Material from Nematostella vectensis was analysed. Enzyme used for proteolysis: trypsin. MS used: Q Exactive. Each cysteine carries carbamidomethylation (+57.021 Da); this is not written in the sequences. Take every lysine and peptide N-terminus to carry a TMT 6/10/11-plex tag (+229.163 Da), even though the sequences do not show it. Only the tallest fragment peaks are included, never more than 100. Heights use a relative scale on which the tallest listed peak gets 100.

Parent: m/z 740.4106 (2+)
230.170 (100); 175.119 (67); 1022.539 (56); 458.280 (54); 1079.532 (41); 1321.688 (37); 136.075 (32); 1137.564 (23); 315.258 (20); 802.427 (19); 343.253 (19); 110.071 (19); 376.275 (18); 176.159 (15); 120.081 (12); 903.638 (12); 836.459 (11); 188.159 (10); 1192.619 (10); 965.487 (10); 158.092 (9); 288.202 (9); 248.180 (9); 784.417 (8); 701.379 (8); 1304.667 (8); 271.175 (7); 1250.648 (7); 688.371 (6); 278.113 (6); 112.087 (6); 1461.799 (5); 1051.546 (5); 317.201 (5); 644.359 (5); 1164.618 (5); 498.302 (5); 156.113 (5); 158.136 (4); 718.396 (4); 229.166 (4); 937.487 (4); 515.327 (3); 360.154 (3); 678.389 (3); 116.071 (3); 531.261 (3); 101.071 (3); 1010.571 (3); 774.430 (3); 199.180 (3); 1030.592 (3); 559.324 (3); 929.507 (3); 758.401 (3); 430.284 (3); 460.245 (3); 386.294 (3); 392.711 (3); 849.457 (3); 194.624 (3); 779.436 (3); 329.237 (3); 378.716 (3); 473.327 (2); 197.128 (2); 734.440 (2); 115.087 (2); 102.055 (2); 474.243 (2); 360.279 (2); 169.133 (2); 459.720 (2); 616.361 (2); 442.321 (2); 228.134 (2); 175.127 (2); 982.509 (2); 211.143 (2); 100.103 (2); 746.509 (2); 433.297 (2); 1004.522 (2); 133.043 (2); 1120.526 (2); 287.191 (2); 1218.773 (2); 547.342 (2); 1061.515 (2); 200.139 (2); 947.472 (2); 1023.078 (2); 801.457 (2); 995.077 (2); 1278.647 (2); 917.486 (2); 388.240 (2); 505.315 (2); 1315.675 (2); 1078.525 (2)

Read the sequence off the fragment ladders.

The uncharged mass of the precursor at m/z 740.4106 (2+) is 1478.807 Da.

With water plus a proton (19.018) as the starting point, the y ladder from the C-terminus reads:
y1 175.119: +156.101 = R
y2 288.202: +113.083 = L/I
y4 515.327: +227.125 = a gap that may be A + R, or L/I + N, or Q + V (this step gives no order)
y5 678.389: +163.062 = Y
y6 779.436: +101.047 = T
y7 836.459: +57.023 = G
y8 1022.539: +186.080 = W
y9 1137.564: +115.025 = D
How far from the last y ion to MH+? 342.25 = L/I with the terminal +229.16

The b ladder begins at 1.007 (a proton) and is read from the N-terminus:
b1 343.253: +342.246 = L/I with the terminal +229.16
b2 458.280: +115.027 = D
b3 644.359: +186.079 = W
b4 701.379: +57.020 = G
b5 802.427: +101.048 = T
b6 965.487: +163.060 = Y
b7 1079.532: +114.045 = N
b8 1192.619: +113.087 = L/I
Taking water and the last b ion from MH+ leaves 269.18 = a gap that may be L/I + R (this step gives no order)

Matched to LDWGTYNIIR, 1478.808 Da calc. The steps do not tell L from I, so the letters chosen there are not shown by the ladders.

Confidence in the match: confident, 99%
Assigned peaks:
- y1, 175.12
- y2, 288.20
- y4, 515.33
- y5, 678.39
- y6, 779.44
- y7, 836.46
- y8, 1022.54
- y9, 1137.56
- b1, 343.25
- b2, 458.28
- b3, 644.36
- b4, 701.38
- b5, 802.43
- b6, 965.49
- b7, 1079.53
- b8, 1192.62
- y1-NH3, 158.09
- y2-NH3, 271.18
- y4-NH3, 498.30
- y8-H2O, 1004.52
- b5-H2O, 784.42
- b6-H2O, 947.47
- b7-H2O, 1061.52
- a1, 315.26
- a2, 430.28
- a3, 616.36
- a5, 774.43
- a8, 1164.62
- internal NI-CO, 200.14
- internal NI, 228.13
- internal YN, 278.11
- imm R-NH3, 112.09
- imm Y, 136.08
- whole tag, 230.17